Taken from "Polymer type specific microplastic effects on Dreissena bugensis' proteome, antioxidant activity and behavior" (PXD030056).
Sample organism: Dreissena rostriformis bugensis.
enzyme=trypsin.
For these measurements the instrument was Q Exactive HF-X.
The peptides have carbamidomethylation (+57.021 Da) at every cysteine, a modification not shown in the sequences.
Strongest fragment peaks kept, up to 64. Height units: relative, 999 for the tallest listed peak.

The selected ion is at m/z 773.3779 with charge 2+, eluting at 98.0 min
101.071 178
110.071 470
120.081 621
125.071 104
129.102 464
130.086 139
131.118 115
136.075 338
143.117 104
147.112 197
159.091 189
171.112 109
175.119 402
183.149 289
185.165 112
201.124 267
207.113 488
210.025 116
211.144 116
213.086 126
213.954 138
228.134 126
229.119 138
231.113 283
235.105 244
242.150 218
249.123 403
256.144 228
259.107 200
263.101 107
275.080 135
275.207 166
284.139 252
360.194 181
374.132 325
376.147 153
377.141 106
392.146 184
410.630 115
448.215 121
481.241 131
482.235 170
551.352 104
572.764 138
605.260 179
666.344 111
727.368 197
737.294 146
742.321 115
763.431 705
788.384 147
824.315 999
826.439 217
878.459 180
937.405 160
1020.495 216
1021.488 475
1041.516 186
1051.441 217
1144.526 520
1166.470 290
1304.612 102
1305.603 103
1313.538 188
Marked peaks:
147.112 y1
275.207 y2
551.352 y4
763.431 y6
878.459 y7
1041.516 y8
392.146 b3
129.102 y1-H2O
130.086 y1-NH3
259.107 b2-H2O
374.132 b3-H2O
249.123 a2
376.147 int YDP
120.081 F immonium
136.075 Y immonium
Interpretation: EFDLYDPDYLKK [0.99]
PTMs: none; Theoretical neutral mass: 1544.7399 Da; Precursor error: +0.9 ppm; Explained intensity: 30%; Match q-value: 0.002; From protein: RIB43A-like with coiled-coils protein 2 (DPMN_121752, A0A9D4JTF4)